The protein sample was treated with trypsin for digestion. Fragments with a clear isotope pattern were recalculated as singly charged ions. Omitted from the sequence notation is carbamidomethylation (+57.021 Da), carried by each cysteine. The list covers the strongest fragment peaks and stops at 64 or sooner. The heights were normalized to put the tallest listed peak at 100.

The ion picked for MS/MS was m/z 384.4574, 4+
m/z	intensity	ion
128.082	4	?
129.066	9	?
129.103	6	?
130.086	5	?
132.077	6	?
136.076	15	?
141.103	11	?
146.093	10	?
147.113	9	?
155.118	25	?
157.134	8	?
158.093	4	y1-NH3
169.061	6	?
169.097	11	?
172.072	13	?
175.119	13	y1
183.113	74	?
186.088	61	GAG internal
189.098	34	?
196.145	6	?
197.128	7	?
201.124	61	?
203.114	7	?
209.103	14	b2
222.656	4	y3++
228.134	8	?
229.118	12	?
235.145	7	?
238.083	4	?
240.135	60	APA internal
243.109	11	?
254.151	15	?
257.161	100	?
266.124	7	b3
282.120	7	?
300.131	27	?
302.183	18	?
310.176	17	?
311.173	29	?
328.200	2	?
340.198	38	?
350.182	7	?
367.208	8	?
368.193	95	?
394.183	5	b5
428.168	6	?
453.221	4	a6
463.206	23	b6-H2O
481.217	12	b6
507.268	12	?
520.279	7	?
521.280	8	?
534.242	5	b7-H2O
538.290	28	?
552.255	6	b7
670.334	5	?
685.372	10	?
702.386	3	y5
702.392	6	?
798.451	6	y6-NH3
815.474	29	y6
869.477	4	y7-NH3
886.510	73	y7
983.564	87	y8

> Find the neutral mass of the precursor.
1533.800 Da, obtained as 4 × (m/z − 1.00728).

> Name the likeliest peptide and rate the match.
AHGAGSAPAIEELRR
ID confidence: near certain